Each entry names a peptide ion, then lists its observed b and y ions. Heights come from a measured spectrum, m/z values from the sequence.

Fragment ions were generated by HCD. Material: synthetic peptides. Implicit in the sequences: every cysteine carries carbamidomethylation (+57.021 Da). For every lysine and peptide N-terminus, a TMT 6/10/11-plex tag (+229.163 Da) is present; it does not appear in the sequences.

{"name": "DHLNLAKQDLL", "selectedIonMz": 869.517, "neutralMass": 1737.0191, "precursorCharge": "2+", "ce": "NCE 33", "peaks": [[345.1971, 27, "b1"], [482.2561, 17, "b2"], [595.3401, 14, "b3"], [625.8847, 16, "b7^2"], [689.9140, 11, "b8^2"], [697.4219, 6, "y10^2"], [709.3831, 12, "b4"], [747.4275, 100, "b9^2"], [803.9695, 31, "b10^2"], [822.4671, 8, "b5"], [845.5294, 8, "y5"], [893.5042, 6, "b6"], [916.5665, 12, "y6"], [1029.6505, 5, "y7"], [1143.6935, 15, "y8"], [1256.7776, 6, "y9"], [1393.8364, 9, "y10"]]}

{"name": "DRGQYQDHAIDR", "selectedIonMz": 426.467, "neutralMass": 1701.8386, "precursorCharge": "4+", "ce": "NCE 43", "peaks": [[175.1190, 100, "y1"], [251.1528, 7, "b2^2"], [279.6635, 6, "b3^2"], [290.1459, 23, "y2"], [306.1666, 7, "y5^2"], [343.6928, 21, "b4^2"], [345.1971, 14, "b1"], [403.2299, 44, "y3"], [410.5335, 3, "b8^3"], [425.2245, 14, "b5^2"], [474.2671, 70, "y4"], [489.2538, 28, "b6^2"], [546.7672, 70, "b7^2"], [558.3197, 10, "b3"], [611.3260, 10, "y5"], [615.2967, 2, "b8^2"], [686.3783, 3, "b4"], [726.3529, 2, "y6"], [849.4417, 3, "b5"], [1092.5271, 2, "b7"]]}

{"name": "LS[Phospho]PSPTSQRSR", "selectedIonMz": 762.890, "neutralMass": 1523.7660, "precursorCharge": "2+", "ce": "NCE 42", "peaks": [[175.1190, 35, "y1"], [262.1510, 23, "y2"], [343.2543, 100, "b1"], [416.2252, 8, "y7^2"], [418.2521, 8, "y3"], [508.2676, 14, "y9^2"], [510.2526, 8, "b2"], [633.3427, 5, "y5"], [831.4431, 17, "y7"], [1015.5280, 30, "y9"]]}

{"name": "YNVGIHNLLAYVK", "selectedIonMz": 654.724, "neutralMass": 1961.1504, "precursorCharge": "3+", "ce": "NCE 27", "peaks": [[376.2757, 21, "y1"], [457.2583, 23, "b6^2"], [475.3441, 24, "y2"], [514.2798, 73, "b7^2"], [570.8218, 100, "b8^2"], [593.8609, 7, "y8^2"], [627.3638, 69, "b9^2"], [638.4075, 44, "y3"], [662.8824, 60, "b10^2"], [709.4446, 52, "y4"], [744.4141, 14, "b11^2"], [776.4504, 11, "b5"], [793.9482, 4, "b12^2"], [822.5287, 25, "y5"], [913.5093, 2, "b6"], [935.6127, 6, "y6"], [1049.6556, 5, "y7"]]}

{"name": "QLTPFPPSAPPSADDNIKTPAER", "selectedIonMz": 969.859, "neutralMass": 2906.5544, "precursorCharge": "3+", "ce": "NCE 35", "peaks": [[120.0811, 1, "imm F"], [175.1190, 22, "y1"], [304.1616, 2, "y2"], [358.2288, 52, "b1"], [471.3128, 49, "b2"], [472.2514, 17, "y4"], [572.3605, 92, "b3"], [579.3456, 31, "y8^2"], [636.8591, 21, "y9^2"], [729.8911, 4, "y11^2"], [773.4072, 2, "y12^2"], [816.4817, 100, "b5"], [821.9335, 17, "y13^2"], [870.4599, 80, "y14^2"], [905.9785, 13, "y15^2"], [913.5345, 7, "b6"], [949.4945, 9, "y16^2"], [998.0209, 15, "y17^2"], [1046.5472, 55, "y18^2"], [1097.6193, 11, "b8"], [1157.6840, 20, "y8"], [1168.6564, 30, "b9"], [1219.1317, 3, "y21^2"], [1272.7109, 15, "y9"], [1387.7379, 5, "y10"], [1545.8070, 6, "y12"], [1642.8597, 12, "y13"], [1739.9126, 15, "y14"]]}